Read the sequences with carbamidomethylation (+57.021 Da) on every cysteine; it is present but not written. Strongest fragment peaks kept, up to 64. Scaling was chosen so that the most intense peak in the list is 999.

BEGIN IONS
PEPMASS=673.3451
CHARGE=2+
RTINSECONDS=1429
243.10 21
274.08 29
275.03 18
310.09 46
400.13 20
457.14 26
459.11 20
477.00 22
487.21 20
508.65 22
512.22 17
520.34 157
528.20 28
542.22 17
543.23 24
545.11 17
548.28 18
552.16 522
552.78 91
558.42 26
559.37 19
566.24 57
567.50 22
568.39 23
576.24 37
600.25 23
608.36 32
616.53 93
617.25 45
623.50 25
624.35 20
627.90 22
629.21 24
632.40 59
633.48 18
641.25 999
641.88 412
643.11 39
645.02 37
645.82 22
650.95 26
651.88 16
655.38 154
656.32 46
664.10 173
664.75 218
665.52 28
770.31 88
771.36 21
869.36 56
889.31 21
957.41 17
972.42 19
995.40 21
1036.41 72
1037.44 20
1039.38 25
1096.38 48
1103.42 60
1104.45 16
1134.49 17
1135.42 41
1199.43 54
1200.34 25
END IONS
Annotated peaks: 310.09 -> y2 +YK, 457.14 -> y3 +F, 528.20 -> y4 +A, 770.31 -> y6 +KN, 869.36 -> y7 +V, 508.65 -> y8^2+ +M[Oxidation], 1103.42 -> y9 +S, 552.16 -> y9^2+, 616.53 -> y10^2+ +E, 243.10 -> b2 +LE, 477.00 -> b4 +SM[Oxidation], 576.24 -> b5 +V, 889.31 -> b8 +KNA, 1036.41 -> b9 +F, 1199.43 -> b10 +Y, 459.11 -> b4-18, 664.10 -> precursor-18^2+, 771.36 -> y6 iso1, 1037.44 -> b9 iso1, 1104.45 -> y9 iso1, 1200.34 -> b10 iso1
Likeliest peptide: LESM[Oxidation]VKNAFYK [very high]
Modifications: oxidation on M4
Chemical formula: C61H96N14O18S
Precursor error: +0.6 ppm
Intensity explained: 32%
Bonds covered: 9 of 10
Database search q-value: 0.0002
Measured neutral mass: 1344.676 Da
Order not shown by the fragments: K6-N7

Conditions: The sample: run type: standard; material: synthetic tryptic peptide pool. Instrument: Orbitrap Fusion ETD; fragmentation: CID. Fragment tolerance: 0.5 m/z. Sample: chemically synthesised peptides.